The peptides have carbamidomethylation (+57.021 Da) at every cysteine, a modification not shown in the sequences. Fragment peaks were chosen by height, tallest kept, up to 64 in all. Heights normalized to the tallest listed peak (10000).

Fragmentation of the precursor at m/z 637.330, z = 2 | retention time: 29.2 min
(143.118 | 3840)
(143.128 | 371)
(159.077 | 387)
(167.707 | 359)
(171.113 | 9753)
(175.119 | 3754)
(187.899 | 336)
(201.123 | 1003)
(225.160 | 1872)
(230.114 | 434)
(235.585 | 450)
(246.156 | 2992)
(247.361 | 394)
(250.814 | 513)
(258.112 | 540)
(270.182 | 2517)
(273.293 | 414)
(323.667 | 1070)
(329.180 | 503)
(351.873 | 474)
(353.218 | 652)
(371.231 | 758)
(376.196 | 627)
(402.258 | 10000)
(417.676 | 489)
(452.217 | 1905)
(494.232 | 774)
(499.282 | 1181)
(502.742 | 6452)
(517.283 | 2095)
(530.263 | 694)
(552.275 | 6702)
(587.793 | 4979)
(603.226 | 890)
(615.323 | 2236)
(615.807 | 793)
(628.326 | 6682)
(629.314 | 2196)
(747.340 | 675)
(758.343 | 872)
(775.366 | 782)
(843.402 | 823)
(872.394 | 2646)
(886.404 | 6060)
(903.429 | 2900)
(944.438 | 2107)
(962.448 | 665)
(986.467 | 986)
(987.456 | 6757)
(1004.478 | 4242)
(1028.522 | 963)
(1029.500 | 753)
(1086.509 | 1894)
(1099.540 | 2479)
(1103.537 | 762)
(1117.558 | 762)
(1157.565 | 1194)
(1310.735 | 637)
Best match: VAVTGAEEDRAR 0.99
Formula: C51H88N18O20; Calculated monoisotopic mass: 1272.6422 Da; Source protein: NSFL1 cofactor p47 (NSFL1C, Q9UNZ2); Position in protein: 13-24; Taxon: Homo sapiens; Precursor neutral mass: 1272.645 Da; Residues whose order the peaks leave open: G5-A6
Annotation:
175.12  y1 +R
246.16  y2 +A
402.26  y3 +R
517.28  y4 +D
775.37  y6 +EE
903.43  y8 +GA
452.22  y8++
1004.48  y9 +T
502.74  y9++
1103.54  y10 +V
552.28  y10++
587.79  y11++ +A
171.11  b2 +VA
270.18  b3 +V
371.23  b4 +T
499.28  b6 +GA
628.33  b7 +E
872.39  b9 +ED
1099.54  b11 +RA
758.34  y6-NH3
886.40  y8-NH3
986.47  y9-H2O
987.46  y9-NH3
494.23  y9-NH3++
1086.51  y10-NH3
1157.57  y11-NH3
353.22  b4-H2O
143.12  a2
159.08  int. TG
201.12  int. VT
230.11  int. TGA
329.18  int. AVTG

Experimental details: Taxon: Homo sapiens. MS/MS fragmentation: HCD.